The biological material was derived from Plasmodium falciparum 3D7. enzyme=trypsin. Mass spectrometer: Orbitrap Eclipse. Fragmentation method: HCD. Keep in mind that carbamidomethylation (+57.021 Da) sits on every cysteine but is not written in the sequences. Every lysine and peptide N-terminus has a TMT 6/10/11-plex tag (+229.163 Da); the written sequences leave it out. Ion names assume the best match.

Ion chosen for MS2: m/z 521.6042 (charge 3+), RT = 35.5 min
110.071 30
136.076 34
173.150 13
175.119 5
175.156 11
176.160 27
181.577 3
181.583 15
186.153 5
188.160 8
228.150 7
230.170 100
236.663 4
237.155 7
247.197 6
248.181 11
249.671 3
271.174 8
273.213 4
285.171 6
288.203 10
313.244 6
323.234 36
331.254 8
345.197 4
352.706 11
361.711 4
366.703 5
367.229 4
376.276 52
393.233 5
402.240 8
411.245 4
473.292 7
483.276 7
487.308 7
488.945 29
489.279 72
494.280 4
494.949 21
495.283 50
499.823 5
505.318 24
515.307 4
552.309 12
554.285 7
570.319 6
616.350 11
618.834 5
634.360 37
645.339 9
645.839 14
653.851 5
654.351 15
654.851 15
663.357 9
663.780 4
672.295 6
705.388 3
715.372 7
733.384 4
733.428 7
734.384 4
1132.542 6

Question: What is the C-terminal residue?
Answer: Lysine, i.e. K.

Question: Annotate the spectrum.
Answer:
376.276,y1 +K
505.318,y2 +E
634.360,y3 +E
733.428,y4 +V
487.308,y2-H2O
616.350,y3-H2O
228.150,b2-H3PO4++
285.171,b3-H3PO4++
366.703,b4-H3PO4++
488.945,parent-H3PO4+++
136.076,Y immonium
230.170,whole tag

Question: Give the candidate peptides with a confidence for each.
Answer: S[+79.9663]RNYVEEK
Estimated confidence: high
Close rivals: SRNY[+79.9663]VEEK (very low)
Localization is not certain.

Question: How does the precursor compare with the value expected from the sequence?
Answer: Referenced to the computed m/z of 521.6042, the error is 0.0 ppm.

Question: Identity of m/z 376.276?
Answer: m/z 376.276 is y1: the last residue (K), charge 1+.

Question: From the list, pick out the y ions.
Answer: y1, y2, y3 and y4.